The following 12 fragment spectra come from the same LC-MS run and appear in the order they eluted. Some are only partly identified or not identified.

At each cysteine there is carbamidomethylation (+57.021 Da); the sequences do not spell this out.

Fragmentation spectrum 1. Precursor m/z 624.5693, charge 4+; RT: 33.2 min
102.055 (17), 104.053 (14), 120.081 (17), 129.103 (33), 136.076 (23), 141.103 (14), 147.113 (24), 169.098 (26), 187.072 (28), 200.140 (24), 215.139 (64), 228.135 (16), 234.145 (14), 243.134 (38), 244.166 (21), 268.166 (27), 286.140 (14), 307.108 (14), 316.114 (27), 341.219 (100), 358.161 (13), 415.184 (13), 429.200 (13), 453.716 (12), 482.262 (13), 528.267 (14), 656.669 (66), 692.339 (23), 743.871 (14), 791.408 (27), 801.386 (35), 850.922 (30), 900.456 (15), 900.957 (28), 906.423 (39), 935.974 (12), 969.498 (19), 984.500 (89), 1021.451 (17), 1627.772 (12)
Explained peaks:
y1: 147.113
y2: 244.166
y3: 341.219
y14²⁺: 743.871
y15²⁺: 801.386
y16²⁺: 850.922
y17²⁺: 900.456
y18²⁺: 935.974
y19²⁺: 984.500
y19³⁺: 656.669
b2: 243.134
b3: 358.161
b4: 429.200
b5: 528.267
y1-H2O: 129.103
a2: 215.139
PA-CO internal: 141.103
PA internal: 169.098
DA internal: 187.072
AVP internal: 268.166
DAV internal: 286.140
EDA internal: 316.114
EDAV internal: 415.184
PAVVD internal: 482.262
immonium E: 102.055
y17²⁺ isotope: 900.957
Match: IEDAVPAVVDGESKKEEN[+0.9840]GSVPPK
Estimated confidence: likely, 80%
Other possibilities: none

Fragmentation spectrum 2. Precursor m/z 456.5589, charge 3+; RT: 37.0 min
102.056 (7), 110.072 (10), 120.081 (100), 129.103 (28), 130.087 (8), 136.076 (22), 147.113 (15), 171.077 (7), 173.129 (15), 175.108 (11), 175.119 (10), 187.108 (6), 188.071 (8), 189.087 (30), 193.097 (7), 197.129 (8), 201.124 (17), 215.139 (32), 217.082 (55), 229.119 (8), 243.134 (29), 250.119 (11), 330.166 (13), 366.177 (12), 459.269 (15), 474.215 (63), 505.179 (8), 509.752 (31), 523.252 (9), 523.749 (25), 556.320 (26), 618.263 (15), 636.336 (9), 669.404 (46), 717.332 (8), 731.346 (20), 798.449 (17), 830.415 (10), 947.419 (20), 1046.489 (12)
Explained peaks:
y2: 175.108
b2: 217.082
b3: 330.166
b8: 947.419
b8²⁺: 474.215
b9: 1046.489
b9²⁺: 523.749
a2: 189.087
ID-CO internal: 201.124
EI-CO internal: 215.139
ID internal: 229.119
EI internal: 243.134
IDH internal: 366.177
DHHD internal: 505.179
immonium E: 102.056
immonium H: 110.072
immonium F: 120.081
Match: SEIIDHHDVFVG
Estimated confidence: likely, 80%
Other possibilities: none

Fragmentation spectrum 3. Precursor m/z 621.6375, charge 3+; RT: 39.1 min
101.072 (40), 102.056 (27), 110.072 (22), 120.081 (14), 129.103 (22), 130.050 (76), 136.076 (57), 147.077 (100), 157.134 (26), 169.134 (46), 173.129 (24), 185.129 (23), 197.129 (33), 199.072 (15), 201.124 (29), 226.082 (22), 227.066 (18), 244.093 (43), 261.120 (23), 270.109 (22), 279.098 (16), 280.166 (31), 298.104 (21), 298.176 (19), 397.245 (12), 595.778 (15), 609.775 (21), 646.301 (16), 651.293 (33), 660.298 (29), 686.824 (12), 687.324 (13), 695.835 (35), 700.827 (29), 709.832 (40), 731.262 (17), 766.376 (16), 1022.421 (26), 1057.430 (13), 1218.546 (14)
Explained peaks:
y1: 147.077
y2: 261.120
b2: 279.098
b6: 731.262
b8: 1022.421
b10: 1218.546
b10²⁺: 609.775
b11²⁺: 660.298
b12²⁺: 709.832
b13²⁺: 766.376
y1-NH3: 130.050
y2-NH3: 244.093
b11-H2O²⁺: 651.293
b12-H2O²⁺: 700.827
LA-CO internal: 157.134
PV-CO internal: 169.134
VT-CO internal: 173.129
LA internal: 185.129
PV internal: 197.129
VT internal: 201.124
PVT-H2O internal: 280.166
PVT internal: 298.176
PVTV internal: 397.245
immonium Q: 101.072
immonium E: 102.056
immonium H: 110.072
immonium Y: 136.076
Match: YDEAHDKYPVTVLANQ
Estimated confidence: near certain, 99%
Other possibilities: none

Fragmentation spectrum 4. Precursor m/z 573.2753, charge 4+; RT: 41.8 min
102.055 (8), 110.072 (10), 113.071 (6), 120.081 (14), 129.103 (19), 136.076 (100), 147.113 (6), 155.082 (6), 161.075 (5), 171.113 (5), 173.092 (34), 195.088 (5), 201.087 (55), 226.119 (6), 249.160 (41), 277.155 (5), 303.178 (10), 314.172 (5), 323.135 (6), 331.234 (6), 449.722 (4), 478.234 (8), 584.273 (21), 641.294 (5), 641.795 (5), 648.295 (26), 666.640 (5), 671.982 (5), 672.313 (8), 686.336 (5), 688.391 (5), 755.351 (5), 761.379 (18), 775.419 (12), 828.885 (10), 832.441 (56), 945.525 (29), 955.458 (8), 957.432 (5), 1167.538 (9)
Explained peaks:
y2: 303.178
y5: 648.295
y6: 761.379
y7²⁺: 449.722
y8: 955.458
y8²⁺: 478.234
y10: 1167.538
y10²⁺: 584.273
y11²⁺: 641.294
y13²⁺: 755.351
y14²⁺: 828.885
y17³⁺: 671.982
b2: 277.155
a2: 249.160
GH internal: 195.088
immonium E: 102.055
immonium H: 110.072
immonium F: 120.081
immonium Y: 136.076
y11²⁺ isotope: 641.795
y17³⁺ isotope: 672.313
Match: YLN[+0.9840]NKFDLNPDGHLSEEQR
Estimated confidence: toss-up, 50%
Other possibilities: YLNN[+0.9840]KFDLNPDGHLSEEQR - toss-up, 45%
These differ only in where the modification sits.

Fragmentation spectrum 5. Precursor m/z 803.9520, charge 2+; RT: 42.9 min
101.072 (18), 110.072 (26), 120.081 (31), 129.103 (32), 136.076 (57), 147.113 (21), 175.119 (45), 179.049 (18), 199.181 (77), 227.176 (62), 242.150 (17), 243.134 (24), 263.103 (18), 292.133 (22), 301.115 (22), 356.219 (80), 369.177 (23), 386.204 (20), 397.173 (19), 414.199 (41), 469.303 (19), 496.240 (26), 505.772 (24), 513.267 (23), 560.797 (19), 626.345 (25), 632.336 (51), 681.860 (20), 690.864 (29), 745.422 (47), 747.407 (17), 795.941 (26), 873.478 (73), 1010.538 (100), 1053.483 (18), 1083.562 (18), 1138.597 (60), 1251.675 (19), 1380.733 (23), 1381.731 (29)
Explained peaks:
y1: 175.119
y6: 745.422
y7: 873.478
y8: 1010.538
y8²⁺: 505.772
y9: 1138.597
y10: 1251.675
y10²⁺: 626.345
y11: 1380.733
y11²⁺: 690.864
y12²⁺: 747.407
b2: 227.176
b3: 356.219
b4: 469.303
y9-H2O²⁺: 560.797
y11-H2O²⁺: 681.860
a2: 199.181
LQ internal: 242.150
IE internal: 243.134
immonium Q: 101.072
immonium H: 110.072
y11 isotope: 1381.731
Match: IIELQHQVSQLE[+14.0157]R
Estimated confidence: long shot, 25%
Other possibilities: none

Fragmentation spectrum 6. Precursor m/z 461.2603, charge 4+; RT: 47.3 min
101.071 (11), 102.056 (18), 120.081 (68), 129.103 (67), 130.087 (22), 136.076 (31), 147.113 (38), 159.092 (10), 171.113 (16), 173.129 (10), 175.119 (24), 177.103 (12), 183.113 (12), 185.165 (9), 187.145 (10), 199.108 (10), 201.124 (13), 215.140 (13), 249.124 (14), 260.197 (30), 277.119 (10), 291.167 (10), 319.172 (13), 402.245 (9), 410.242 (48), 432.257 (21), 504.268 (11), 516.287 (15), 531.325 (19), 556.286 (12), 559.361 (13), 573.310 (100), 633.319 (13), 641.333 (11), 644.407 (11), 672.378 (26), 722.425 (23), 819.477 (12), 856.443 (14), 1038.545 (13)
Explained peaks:
y1: 175.119
y3: 402.245
y4: 516.287
y5: 573.310
y6: 672.378
b7: 856.443
y5-NH3: 556.286
b5-NH3²⁺: 291.167
b9-H2O: 1038.545
immonium Q: 101.071
immonium E: 102.056
Match: VKQLEEEVTLVGNNLR selected as M+1
Estimated confidence: very likely, 90%
Other possibilities: none

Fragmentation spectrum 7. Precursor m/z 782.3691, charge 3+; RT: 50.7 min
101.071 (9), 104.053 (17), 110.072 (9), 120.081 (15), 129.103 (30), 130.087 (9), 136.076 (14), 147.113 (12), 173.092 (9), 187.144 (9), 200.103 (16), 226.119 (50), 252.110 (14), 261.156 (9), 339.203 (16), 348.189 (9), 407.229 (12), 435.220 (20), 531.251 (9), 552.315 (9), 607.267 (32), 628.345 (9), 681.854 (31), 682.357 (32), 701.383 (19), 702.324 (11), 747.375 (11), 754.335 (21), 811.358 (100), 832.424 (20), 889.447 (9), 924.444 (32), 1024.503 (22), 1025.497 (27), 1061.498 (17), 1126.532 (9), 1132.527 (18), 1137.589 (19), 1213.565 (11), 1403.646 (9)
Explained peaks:
y1: 147.113
y2: 261.156
y3: 348.189
y4: 435.220
y6: 607.267
y7: 754.335
y8: 811.358
y9: 924.444
y10: 1025.497
y11: 1126.532
y12: 1213.565
b7: 701.383
b8: 832.424
b9: 889.447
b11: 1061.498
b11²⁺: 531.251
b12: 1132.527
y1-H2O: 129.103
y1-NH3: 130.087
b15-H2O: 1403.646
b15-H2O²⁺: 702.324
immonium M: 104.053
immonium F: 120.081
Match: KADVSSLMGN[+0.9840]GASTTIGFGDSSNK
Estimated confidence: very likely, 95%
Other possibilities: none

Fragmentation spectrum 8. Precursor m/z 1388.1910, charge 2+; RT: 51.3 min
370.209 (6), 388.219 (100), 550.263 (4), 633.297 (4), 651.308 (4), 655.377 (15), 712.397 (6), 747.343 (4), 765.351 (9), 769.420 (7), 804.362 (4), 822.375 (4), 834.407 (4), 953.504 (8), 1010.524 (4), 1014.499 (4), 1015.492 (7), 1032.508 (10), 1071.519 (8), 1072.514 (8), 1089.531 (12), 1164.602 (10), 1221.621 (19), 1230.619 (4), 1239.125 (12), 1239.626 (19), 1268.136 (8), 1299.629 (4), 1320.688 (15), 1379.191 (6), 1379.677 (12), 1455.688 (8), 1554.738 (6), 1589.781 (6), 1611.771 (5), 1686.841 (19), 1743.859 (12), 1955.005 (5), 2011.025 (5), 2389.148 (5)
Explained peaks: -
Match: none found

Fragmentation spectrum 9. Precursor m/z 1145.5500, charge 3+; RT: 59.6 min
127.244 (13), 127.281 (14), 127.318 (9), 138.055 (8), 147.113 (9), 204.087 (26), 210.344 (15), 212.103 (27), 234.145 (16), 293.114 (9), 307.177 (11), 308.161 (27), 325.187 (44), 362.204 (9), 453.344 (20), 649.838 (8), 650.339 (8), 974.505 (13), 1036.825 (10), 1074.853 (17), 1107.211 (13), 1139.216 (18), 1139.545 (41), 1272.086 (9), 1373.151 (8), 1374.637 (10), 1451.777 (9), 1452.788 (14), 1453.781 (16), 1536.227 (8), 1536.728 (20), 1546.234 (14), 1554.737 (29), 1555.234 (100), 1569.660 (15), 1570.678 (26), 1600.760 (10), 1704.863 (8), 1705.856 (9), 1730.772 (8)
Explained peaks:
y1: 147.113
y2: 234.145
y3: 362.204
y28²⁺: 1554.737
y28³⁺: 1036.825
b2: 212.103
b3: 325.187
b28²⁺: 1536.227
y28-NH3²⁺: 1546.234
b3-H2O: 307.177
b3-NH3: 308.161
prec-NH3³⁺: 1139.216
prec-NH3³⁺ isotope: 1139.545
b28²⁺ isotope: 1536.728
y28²⁺ isotope: 1555.234
Match: NPLPSAGTLRQ[+0.9840]EMMPETLPDRSEVASFDQSK selected as M+2
Estimated confidence: toss-up, 60%
Other possibilities: none

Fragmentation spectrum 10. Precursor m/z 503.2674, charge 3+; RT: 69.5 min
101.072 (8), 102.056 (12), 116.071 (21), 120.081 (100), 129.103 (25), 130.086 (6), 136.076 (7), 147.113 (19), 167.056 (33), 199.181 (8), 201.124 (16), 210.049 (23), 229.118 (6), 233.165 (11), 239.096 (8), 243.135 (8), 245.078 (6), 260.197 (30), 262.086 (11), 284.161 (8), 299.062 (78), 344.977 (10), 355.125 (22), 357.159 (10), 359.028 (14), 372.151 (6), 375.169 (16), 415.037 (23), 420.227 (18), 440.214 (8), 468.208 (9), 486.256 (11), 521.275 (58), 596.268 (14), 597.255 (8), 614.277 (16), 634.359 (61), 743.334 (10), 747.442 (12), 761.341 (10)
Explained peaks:
y1: 147.113
y2: 260.197
y3: 420.227
y4: 521.275
y5: 634.359
y6: 747.442
b3: 372.151
b5: 614.277
b6: 761.341
y1-H2O: 129.103
y1-NH3: 130.086
b3-NH3: 355.125
b4-NH3: 468.208
b5-H2O: 596.268
b5-NH3: 597.255
b6-H2O: 743.334
a1: 101.072
DL-CO internal: 201.124
DL internal: 229.118
LE internal: 243.135
TC internal: 262.086
ITC-H2O internal: 357.159
ITC internal: 375.169
immonium E: 102.056
immonium F: 120.081
Match: QQDLEFLITCIK
Estimated confidence: near certain, 99%
Other possibilities: none

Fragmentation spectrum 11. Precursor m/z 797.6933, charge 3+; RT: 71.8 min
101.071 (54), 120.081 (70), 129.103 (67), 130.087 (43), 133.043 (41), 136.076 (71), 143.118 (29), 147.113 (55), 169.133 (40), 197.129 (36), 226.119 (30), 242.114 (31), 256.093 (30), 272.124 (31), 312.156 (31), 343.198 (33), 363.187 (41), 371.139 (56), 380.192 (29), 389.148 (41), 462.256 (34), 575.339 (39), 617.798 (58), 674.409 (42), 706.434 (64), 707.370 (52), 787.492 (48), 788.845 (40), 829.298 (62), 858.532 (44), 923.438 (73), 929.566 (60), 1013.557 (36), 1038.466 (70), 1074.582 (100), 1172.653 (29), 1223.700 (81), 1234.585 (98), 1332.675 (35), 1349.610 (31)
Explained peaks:
y8: 923.438
y9: 1038.466
y11: 1234.585
y11²⁺: 617.798
y12: 1349.610
b7: 829.298
a1: 133.043
VDG internal: 272.124
DPV internal: 312.156
PPGQ internal: 380.192
immonium Q: 101.071
immonium F: 120.081
Match: CECPPGQVLDPVDGFCVDLGR selected as M+1
Estimated confidence: very likely, 90%
Other possibilities: none

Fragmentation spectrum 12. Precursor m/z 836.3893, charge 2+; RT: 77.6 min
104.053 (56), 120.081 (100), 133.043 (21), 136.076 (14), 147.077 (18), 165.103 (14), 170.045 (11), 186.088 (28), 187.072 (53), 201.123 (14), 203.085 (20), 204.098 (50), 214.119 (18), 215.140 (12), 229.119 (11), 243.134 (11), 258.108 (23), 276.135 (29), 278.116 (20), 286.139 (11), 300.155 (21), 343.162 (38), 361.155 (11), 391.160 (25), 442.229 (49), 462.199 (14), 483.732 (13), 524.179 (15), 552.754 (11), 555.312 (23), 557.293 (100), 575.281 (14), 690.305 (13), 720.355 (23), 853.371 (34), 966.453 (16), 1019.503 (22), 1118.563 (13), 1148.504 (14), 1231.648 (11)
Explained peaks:
y2: 147.077
y3: 278.116
b2: 187.072
b3: 286.139
b10: 1148.504
EVN internal: 343.162
immonium M: 104.053
immonium F: 120.081
immonium Y: 136.076
Match: GEVNYN[+0.9840]ELIDFVMAG
Estimated confidence: long shot, 25%
Other possibilities: GEVN[+0.9840]YNELIDFVMAG - long shot, 25%; GEVNYNELIDFVMAG selected as M+1 - long shot, 5%

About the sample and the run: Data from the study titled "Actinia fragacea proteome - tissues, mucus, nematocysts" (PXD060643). Organism(s): Actinia fragacea. Sample details: extract: SDT buffer protein extract, trypsin digest. The protease used was trypsin. Setup: Q Exactive HF, HCD.